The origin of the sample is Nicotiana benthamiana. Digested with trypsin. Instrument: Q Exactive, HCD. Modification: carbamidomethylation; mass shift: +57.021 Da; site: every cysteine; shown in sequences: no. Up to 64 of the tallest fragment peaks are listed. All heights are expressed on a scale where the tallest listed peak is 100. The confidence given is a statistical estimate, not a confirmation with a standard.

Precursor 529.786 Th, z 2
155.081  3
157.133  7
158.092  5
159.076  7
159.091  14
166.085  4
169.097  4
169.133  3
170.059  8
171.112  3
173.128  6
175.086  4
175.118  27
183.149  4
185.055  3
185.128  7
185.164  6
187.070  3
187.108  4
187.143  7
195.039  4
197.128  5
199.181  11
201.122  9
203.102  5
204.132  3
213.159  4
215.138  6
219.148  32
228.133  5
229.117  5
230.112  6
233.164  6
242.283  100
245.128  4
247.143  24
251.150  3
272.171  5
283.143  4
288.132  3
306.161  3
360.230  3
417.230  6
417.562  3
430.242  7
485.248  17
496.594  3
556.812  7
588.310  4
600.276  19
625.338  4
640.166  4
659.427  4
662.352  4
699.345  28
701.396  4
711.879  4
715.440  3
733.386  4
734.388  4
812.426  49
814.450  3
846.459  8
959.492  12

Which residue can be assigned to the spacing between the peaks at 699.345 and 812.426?
The difference is 113.081, which corresponds to leucine or isoleucine (L/I), residue mass 113.084.

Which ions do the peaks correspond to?
  158.092 y1-NH3
  175.118 y1
  219.148 a2
  247.143 b2
  360.230 b3
  485.248 y3
  600.276 y4
  699.345 y5
  812.426 y6
  959.492 y7

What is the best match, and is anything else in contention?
{"VFLVDYFR": "very strong"}

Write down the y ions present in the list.
y1, y3, y4, y5, y6 and y7.

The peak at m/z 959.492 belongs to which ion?
The ion at m/z 959.492 is y7, corresponding to the last 7 residues (FLVDYFR), charge 1+.

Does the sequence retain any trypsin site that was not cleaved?
None.

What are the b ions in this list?
b2 and b3.